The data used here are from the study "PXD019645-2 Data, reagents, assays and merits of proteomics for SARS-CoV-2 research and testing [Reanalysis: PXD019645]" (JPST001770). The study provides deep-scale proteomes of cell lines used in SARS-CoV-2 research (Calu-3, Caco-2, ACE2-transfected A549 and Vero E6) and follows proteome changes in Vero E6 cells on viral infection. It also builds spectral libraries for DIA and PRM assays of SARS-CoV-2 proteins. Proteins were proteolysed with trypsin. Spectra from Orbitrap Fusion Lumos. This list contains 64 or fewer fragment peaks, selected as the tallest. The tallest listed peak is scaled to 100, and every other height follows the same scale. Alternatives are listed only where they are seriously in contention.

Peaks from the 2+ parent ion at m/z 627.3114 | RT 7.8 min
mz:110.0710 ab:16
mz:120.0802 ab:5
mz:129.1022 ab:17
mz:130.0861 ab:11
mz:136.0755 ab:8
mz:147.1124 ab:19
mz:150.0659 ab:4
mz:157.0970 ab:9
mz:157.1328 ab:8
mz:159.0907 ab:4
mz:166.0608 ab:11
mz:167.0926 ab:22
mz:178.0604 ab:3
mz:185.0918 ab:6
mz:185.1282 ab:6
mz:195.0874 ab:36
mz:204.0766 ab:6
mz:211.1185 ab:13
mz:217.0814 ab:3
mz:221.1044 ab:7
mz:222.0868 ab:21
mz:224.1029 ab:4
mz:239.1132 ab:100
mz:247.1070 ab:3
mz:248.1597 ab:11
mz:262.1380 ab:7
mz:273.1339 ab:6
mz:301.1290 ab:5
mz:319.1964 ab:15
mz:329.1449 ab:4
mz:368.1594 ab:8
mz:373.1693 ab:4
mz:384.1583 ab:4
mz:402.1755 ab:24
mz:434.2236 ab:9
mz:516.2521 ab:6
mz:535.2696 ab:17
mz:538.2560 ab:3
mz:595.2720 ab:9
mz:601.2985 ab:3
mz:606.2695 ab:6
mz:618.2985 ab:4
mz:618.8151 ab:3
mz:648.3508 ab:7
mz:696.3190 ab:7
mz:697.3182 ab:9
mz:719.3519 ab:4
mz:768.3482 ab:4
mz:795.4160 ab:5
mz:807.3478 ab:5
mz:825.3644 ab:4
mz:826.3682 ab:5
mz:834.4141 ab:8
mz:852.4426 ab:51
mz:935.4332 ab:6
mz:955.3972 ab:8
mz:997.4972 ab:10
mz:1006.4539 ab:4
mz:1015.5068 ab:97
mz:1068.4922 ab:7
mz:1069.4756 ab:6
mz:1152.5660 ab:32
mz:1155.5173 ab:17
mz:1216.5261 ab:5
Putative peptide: THYGFLTDATK
Match confidence: near certain, 99%
Elemental formula: C57H84N14O18; Calculated mass: 1252.6088 Da; Precursor error: -0.4 ppm; Explained intensity: 65%; Bonds covered: 10 of 10; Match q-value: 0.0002; Order taken from the database: none
What each peak is:
mz:110.0710 ab:16 "immonium H"
mz:120.0802 ab:5 "immonium F"
mz:129.1022 ab:17 "y1-H2O"
mz:130.0861 ab:11 "y1-NH3"
mz:136.0755 ab:8 "immonium Y"
mz:147.1124 ab:19 "y1"
mz:150.0659 ab:4 "n/a"
mz:157.0970 ab:9 "n/a"
mz:157.1328 ab:8 "n/a"
mz:159.0907 ab:4 "n/a"
mz:166.0608 ab:11 "n/a"
mz:167.0926 ab:22 "n/a"
mz:178.0604 ab:3 "n/a"
mz:185.0918 ab:6 "n/a"
mz:185.1282 ab:6 "n/a"
mz:195.0874 ab:36 "n/a"
mz:204.0766 ab:6 "n/a"
mz:211.1185 ab:13 "a2"
mz:217.0814 ab:3 "internal TD"
mz:221.1044 ab:7 "b2-H2O"
mz:222.0868 ab:21 "n/a"
mz:224.1029 ab:4 "n/a"
mz:239.1132 ab:100 "b2"
mz:247.1070 ab:3 "n/a"
mz:248.1597 ab:11 "y2"
mz:262.1380 ab:7 "n/a"
mz:273.1339 ab:6 "internal HY-CO"
mz:301.1290 ab:5 "internal HY"
mz:319.1964 ab:15 "y3"
mz:329.1449 ab:4 "n/a"
mz:368.1594 ab:8 "internal YGF"
mz:373.1693 ab:4 "n/a"
mz:384.1583 ab:4 "n/a"
mz:402.1755 ab:24 "b3"
mz:434.2236 ab:9 "y4"
mz:516.2521 ab:6 "n/a"
mz:535.2696 ab:17 "y5"
mz:538.2560 ab:3 "n/a"
mz:595.2720 ab:9 "n/a"
mz:601.2985 ab:3 "n/a"
mz:606.2695 ab:6 "b5"
mz:618.2985 ab:4 "precursor-H2O^2+"
mz:618.8151 ab:3 "n/a"
mz:648.3508 ab:7 "y6"
mz:696.3190 ab:7 "n/a"
mz:697.3182 ab:9 "n/a"
mz:719.3519 ab:4 "b6"
mz:768.3482 ab:4 "n/a"
mz:795.4160 ab:5 "y7"
mz:807.3478 ab:5 "n/a"
mz:825.3644 ab:4 "n/a"
mz:826.3682 ab:5 "n/a"
mz:834.4141 ab:8 "n/a"
mz:852.4426 ab:51 "y8"
mz:935.4332 ab:6 "n/a"
mz:955.3972 ab:8 "n/a"
mz:997.4972 ab:10 "y9-H2O"
mz:1006.4539 ab:4 "b9"
mz:1015.5068 ab:97 "y9"
mz:1068.4922 ab:7 "n/a"
mz:1069.4756 ab:6 "n/a"
mz:1152.5660 ab:32 "y10"
mz:1155.5173 ab:17 "n/a"
mz:1216.5261 ab:5 "n/a"